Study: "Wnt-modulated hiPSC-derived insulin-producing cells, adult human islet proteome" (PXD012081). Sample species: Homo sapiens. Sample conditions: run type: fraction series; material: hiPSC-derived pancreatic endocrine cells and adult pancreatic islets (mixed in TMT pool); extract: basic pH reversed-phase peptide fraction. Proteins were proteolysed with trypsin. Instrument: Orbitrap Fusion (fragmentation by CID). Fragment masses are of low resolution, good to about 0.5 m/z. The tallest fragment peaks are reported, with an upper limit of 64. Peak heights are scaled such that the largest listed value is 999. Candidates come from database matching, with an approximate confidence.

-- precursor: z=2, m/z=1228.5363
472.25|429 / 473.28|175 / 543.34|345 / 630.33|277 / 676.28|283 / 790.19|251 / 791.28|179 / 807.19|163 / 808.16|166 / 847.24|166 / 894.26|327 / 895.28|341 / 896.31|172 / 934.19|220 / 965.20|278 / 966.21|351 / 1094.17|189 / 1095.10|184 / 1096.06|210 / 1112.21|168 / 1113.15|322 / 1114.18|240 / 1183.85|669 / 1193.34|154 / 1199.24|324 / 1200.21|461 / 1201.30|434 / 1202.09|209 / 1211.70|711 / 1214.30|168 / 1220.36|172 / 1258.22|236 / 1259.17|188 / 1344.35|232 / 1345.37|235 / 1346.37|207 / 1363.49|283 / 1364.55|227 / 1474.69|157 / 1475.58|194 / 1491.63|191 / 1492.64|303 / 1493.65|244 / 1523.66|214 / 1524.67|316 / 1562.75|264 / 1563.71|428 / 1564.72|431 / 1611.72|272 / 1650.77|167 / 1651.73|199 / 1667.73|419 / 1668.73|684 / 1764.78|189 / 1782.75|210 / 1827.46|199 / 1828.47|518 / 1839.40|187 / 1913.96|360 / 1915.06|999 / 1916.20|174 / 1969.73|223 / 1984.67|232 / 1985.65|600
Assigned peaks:
- 676.28: y6
- 807.19: y7
- 894.26: y8
- 965.20: y9
- 1199.24: y11
- 1913.96: y17
- 1984.67: y18
- 472.25: b2
- 543.34: b3
- 630.33: b4
- 790.19: b5
- 847.24: b6
- 934.19: b7
- 1094.17: b8
- 1344.35: b10
- 1491.63: b11
- 1562.75: b12
- 1474.69: b11-NH3
- 473.28: b2 iso1
Peptide: [+229.1629]-NQASC[+57.0215]GSC[+57.0215]YSFASMGMLEAR [0.99]
Chemical formula: C97[13C]4H159N28[15N]O34S4; Theoretical neutral mass: 2455.0592 Da; Precursor mass error: -0.5 ppm; Share of listed intensity explained: 26%; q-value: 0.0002; From protein: Dipeptidyl peptidase 1 (CTSC, P53634); Taxon: Homo sapiens; Residues the ladder does not order: N1-Q2, G15-R20